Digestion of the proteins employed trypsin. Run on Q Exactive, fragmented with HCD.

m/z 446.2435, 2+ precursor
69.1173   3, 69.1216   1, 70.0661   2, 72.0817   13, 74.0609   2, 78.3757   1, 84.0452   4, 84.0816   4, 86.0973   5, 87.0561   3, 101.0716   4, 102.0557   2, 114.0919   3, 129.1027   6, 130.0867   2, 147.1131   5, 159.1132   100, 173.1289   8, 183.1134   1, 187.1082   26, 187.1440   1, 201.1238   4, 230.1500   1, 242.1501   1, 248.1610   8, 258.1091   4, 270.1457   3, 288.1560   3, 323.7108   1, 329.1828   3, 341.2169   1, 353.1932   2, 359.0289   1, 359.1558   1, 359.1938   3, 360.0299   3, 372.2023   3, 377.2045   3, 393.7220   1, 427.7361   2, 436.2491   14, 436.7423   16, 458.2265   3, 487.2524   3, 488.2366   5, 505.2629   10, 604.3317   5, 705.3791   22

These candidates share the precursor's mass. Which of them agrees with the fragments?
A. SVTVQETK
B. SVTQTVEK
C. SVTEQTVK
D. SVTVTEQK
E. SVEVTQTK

A, sequence SVTVQETK. b and y ions with a match: 9 for A, 6 for B, 6 for C, 7 for D and 5 for E.

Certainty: 0.99
Labelled peaks:
ion	m/z
immonium V	72.0817
immonium T	74.0609
immonium E-H2O	84.0452
immonium K-NH3	84.0816
immonium Q	101.0716
immonium E	102.0557
y1-H2O	129.1027
y1-NH3	130.0867
y1	147.1131
a2	159.1132
VT-CO internal	173.1289
VT-H2O internal	183.1134
b2	187.1082
VT internal	201.1238
y2-H2O	230.1500
y2	248.1610
QE internal	258.1091
b3-H2O	270.1457
b3	288.1560
TVQ internal	329.1828
y6^2+	353.1932
QET internal	359.1558
y3-H2O	359.1938
y3	377.2045
y7-H2O^2+	393.7220
TVQE internal	458.2265
y4-H2O	487.2524
y4-NH3	488.2366
y4	505.2629
y5	604.3317
y6	705.3791